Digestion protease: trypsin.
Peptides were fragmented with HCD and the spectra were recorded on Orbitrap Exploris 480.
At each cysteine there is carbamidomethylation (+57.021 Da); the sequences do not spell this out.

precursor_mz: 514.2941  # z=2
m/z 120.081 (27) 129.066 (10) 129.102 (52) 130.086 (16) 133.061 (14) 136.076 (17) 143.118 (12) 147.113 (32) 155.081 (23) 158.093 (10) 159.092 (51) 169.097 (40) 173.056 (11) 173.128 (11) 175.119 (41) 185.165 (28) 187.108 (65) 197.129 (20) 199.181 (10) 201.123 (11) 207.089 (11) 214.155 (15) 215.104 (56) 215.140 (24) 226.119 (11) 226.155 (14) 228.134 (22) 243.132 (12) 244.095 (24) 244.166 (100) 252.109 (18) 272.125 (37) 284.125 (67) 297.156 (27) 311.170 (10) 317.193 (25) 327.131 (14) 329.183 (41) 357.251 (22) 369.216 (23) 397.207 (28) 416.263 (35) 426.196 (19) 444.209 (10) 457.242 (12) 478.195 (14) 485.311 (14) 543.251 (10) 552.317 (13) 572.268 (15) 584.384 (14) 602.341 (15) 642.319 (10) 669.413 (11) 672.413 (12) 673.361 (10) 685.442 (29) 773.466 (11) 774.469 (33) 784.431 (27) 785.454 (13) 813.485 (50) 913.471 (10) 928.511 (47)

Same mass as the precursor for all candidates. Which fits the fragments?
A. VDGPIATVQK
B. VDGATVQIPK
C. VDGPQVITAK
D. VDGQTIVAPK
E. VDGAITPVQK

B, VDGATVQIPK.

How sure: confident, 99%
Annotated peaks:
- y1 +K, 147.113
- y2 +P, 244.166
- y3 +I, 357.251
- y4 +Q, 485.311
- y5 +V, 584.384
- y8 +GAT, 813.485
- y9 +D, 928.511
- b2 +VD, 215.104
- b3 +G, 272.125
- b5 +AT, 444.209
- b8 +VQI, 784.431
- y1-H2O, 129.102
- y1-NH3, 130.086
- y2-H2O, 226.155
- b5-H2O, 426.196
- a2, 187.108
- internal DGA, 244.095
- internal TVQ-H2O, 311.170
- internal TVQ, 329.183